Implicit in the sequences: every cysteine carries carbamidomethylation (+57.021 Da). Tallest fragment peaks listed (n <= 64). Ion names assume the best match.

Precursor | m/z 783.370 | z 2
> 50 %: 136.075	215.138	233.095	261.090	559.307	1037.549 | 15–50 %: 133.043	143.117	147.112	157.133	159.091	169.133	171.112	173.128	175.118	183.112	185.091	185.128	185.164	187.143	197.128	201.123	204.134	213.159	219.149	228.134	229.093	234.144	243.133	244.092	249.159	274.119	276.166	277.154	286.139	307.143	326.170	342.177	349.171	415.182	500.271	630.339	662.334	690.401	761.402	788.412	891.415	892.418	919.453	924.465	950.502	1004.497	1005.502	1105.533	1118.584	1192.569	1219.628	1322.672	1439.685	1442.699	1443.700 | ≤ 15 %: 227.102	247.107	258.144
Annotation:
147.112 y(1)
159.091 immonium W
233.095 a(2)
234.144 y(2)
261.090 b(2)
326.170 internal PID
349.171 y(3)
559.307 y(5)
630.339 y(6)
788.412 y(8)
919.453 y(9)
1105.533 y(10)
1192.569 y(11)
Peptide: EMISWMGTAPIDSK, 99%
Modifications: none | Calculated mass: 1564.7266 Da | Explained intensity: 26% | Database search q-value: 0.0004 | Order not fixed by the main ion series: E1-M2, G7-T8, P10-I11

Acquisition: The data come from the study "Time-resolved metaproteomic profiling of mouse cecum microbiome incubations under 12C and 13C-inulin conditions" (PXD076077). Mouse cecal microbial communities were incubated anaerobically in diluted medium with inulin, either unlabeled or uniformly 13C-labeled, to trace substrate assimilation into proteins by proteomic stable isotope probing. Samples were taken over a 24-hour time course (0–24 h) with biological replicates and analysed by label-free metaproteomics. Enzyme: trypsin. Instrument: Orbitrap Fusion, HCD.